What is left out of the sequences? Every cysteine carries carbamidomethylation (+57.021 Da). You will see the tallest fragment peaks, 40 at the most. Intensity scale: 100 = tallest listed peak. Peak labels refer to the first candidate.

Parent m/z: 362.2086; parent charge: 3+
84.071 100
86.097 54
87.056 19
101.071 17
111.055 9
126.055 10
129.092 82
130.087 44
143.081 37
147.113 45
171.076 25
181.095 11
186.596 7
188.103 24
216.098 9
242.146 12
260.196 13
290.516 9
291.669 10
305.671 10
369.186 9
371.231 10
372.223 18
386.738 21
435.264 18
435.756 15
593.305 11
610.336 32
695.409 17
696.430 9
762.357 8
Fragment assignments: y1 +K (147.113), y2 +L (260.196), y6++ (386.738), y7++ +P (435.264), b2 +NT (216.098), y1-NH3 (130.087), y3-NH3 (371.231), a1 (87.056), a2 (188.103), internal PDR (369.186), internal PDRLQ (610.336), L/I immonium (86.097), Q immonium (101.071)
First choice: NTPDRLQLK (confidence 0.99)
Calculated mass: 1083.6037 Da; Error: +0.3 ppm; Bond coverage: 4 of 8; Source protein: Large ribosomal subunit protein bL33C (rpmG3, P61360); Precursor neutral mass: 1083.604 Da

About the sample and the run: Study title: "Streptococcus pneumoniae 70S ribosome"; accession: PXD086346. This one is from Streptococcus pneumoniae TIGR4. Experimental condition: strain: TIGR4; material: purified 70S ribosome; extract: in-gel trypsin digest, three gel slices. Protease: trypsin. Measured on Q Exactive HF.